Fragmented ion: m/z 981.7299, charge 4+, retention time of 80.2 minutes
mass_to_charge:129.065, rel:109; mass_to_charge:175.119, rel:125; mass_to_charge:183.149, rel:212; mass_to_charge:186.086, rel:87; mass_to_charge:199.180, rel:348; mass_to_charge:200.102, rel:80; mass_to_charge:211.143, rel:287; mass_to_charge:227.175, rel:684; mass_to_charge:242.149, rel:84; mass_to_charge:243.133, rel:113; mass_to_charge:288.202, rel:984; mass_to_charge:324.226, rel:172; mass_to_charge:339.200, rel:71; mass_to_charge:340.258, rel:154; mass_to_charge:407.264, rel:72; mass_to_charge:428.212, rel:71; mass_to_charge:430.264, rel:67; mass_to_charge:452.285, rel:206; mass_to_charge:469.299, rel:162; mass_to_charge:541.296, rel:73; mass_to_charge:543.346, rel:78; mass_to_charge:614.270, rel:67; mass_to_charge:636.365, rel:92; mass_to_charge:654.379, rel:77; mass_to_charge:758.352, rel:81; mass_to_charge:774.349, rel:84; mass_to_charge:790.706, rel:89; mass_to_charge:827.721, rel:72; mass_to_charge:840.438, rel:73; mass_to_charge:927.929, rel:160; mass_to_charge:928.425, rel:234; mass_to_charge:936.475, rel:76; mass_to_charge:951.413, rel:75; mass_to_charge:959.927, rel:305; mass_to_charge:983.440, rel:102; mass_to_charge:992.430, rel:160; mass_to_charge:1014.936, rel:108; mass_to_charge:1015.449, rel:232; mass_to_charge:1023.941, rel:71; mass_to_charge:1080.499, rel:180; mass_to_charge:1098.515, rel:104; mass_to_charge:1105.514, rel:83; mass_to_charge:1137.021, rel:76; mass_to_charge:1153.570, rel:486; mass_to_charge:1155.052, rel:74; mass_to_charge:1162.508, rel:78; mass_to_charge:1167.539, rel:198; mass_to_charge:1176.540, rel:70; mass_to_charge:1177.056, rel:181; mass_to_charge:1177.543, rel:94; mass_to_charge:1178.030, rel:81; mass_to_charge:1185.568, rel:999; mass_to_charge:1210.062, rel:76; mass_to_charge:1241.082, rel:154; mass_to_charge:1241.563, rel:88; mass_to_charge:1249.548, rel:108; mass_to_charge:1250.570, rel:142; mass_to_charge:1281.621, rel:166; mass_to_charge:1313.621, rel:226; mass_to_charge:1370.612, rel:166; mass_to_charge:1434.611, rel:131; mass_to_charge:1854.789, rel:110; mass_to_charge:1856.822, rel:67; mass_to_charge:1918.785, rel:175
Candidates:
  LLLEGQGESGGGSLGAQPLLQPSHYGQSGISMSHM[Oxidation]DLR (prob. 0.45)
  LLLEGQGESGGGSLGAQPLLQPSHYGQSGISM[Oxidation]SHMDLR (prob. 0.45)
Source protein: Signal transducer and activator of transcription 6 (STAT6, P42226)
Position in protein: 805-842
Protein's organism: Homo sapiens
Identified fragments (top candidate): y1 at 175.119; y2 at 288.202; y6 at 774.349; y8 at 992.430; y9 at 1105.514; y10 at 1162.508; y11 at 1249.548; y13 at 1434.611; y17(2+) at 959.927; y18(2+) at 1023.941; y19(2+) at 1080.499; y20(2+) at 1137.021; y20(3+) at 758.352; y21(3+) at 790.706; y24(2+) at 1313.621; b2 at 227.175; b3 at 340.258; b4 at 469.299; b6 at 654.379; b8 at 840.438; b13 at 1185.568; b37(3+) at 1250.570; y8-64 at 928.425; y17-64(2+) at 927.929; y17-17(2+) at 951.413; y18-18(2+) at 1014.936; y18-17(2+) at 1015.449; y21-18(2+) at 1176.540; y21-17(2+) at 1177.056; y22-17(2+) at 1241.082; b6-18 at 636.365; b13-18 at 1167.539; b14-17 at 1281.621; a2 at 199.180; GA internal at 129.065; PL-28 internal at 183.149; GQ internal at 186.086; AQ internal at 200.102; PL internal at 211.143; LQ internal at 242.149; LE internal at 243.133; PLL internal at 324.226; QPL internal at 339.200; LEGQ internal at 428.212; QPLL internal at 452.285

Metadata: In terms of species, the sample is from Homo sapiens. The sample: clinical group: histologically normal; time: adult; material: B cells; extract: basic reversed-phase peptide fractionation; method: basic reversed-phase fractionation, LTQ Orbitrap Elite; fraction: 23. The digesting enzyme was trypsin. Fragmented using HCD.